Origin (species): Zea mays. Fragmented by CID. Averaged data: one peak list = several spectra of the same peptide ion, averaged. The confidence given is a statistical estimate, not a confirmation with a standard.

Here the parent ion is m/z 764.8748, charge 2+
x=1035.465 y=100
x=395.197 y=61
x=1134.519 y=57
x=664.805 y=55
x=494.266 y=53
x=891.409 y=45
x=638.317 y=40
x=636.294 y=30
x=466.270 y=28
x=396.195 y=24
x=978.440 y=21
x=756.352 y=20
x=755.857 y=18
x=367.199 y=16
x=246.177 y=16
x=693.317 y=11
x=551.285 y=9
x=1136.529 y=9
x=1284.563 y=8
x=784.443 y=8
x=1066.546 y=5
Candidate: SIGHVGSPTASC(+57.02)EVK
Match probability: 0.99
Mods: carbamidomethylation on C12
Monoisotopic mass: 1527.7351 Da
Explained intensity: 95%
Labelled peaks:
  246.177 y2
  693.317 y6
  891.409 y8
  978.440 y9
  1035.465 y10
  1134.519 y11
  636.294 y12 2+
  664.805 y13 2+
  395.197 b4
  494.266 b5
  551.285 b6
  638.317 b7
  367.199 a4
  466.270 a5
  755.857 parent-H2O 2+
  756.352 parent-NH3 2+
  396.195 b4 isotope